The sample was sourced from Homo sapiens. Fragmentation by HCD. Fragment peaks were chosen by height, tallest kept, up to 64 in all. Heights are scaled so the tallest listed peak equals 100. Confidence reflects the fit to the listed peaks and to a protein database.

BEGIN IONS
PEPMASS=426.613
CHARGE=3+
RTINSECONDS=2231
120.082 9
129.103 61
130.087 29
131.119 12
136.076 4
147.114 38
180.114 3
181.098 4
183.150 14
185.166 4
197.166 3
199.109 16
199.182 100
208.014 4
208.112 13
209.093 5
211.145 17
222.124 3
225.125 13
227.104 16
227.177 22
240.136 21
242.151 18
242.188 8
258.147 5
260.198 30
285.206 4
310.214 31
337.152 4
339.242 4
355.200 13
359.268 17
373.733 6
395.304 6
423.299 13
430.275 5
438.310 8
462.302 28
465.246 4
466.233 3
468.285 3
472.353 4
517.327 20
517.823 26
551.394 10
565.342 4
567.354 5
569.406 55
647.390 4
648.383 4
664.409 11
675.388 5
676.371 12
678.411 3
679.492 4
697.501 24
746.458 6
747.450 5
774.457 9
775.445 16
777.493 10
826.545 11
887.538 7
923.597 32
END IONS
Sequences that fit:
1. LLQPEKPIVLK (0.50)
2. ILQPEKPIVLK (0.50)
Observed mass: 1276.817 Da
Peaks accounted for under the best match: y1-H2O (129.103), y1-NH3 (130.087), y1 (147.114), int PI-CO (183.150), int PE-CO (199.109), a2 (199.182), int PE-H2O (209.093), int PI (211.145), int PE (227.104), b2 (227.177), int EK-H2O (240.136), int LQ (242.151), y2-H2O (242.188), int EK (258.147), y2 (260.198), y5^2 (285.206), int PIV (310.214), int KPI (339.242), int PEK (355.200), y3 (359.268), int PIVL (423.299), int KPIV (438.310), y8^2 (462.302), int EKPI (468.285), y4 (472.353), y9-H2O^2 (517.327), y9-NH3^2 (517.823), y5 (569.406), int PEKPIV (664.409), y6 (697.501), y7 (826.545), y8 (923.597)